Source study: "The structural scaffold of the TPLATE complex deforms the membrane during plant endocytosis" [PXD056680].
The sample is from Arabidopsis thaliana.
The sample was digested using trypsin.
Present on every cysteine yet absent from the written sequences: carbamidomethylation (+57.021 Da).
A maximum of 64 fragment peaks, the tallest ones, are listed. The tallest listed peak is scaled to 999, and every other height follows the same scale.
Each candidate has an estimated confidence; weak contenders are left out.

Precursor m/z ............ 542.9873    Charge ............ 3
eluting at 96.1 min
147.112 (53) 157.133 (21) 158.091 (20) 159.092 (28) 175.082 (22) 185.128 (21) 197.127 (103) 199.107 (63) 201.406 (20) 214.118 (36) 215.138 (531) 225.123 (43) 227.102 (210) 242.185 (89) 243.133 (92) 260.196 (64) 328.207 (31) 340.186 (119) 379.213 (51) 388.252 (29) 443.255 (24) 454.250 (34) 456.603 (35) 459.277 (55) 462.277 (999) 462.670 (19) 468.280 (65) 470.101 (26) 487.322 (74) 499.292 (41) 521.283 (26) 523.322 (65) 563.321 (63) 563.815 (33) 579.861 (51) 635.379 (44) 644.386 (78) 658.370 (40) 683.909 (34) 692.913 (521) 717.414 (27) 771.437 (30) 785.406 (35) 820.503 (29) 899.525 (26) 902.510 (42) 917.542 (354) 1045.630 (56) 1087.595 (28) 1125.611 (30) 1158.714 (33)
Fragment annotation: 147.112 [y1 +K]; 260.196 [y2 +L]; 388.252 [y3 +Q]; 487.322 [y4 +V]; 820.503 [y7 +GYI]; 917.542 [y8 +P]; 459.277 [y8++]; 1045.630 [y9 +K]; 523.322 [y9++]; 1158.714 [y10 +I]; 579.861 [y10++]; 644.386 [y11++ +E]; 692.913 [y12++ +P]; 462.277 [y12+++]; 243.133 [b2 +EI]; 340.186 [b3 +P]; 242.185 [y2-H2O]; 635.379 [y11-H2O++]; 683.909 [y12-H2O++]; 225.123 [b2-H2O]; 215.138 [a2]; 199.107 [internal PE-CO]; 227.102 [internal PE]; 468.280 [internal PEIK]
Matches:
1. EIPEIKPGYIVQLK, very strong
PTMs: none
Chemical formula: C77H127N17O21
Mass error: +0.5 ppm
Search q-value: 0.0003
Measured neutral mass: 1625.940 Da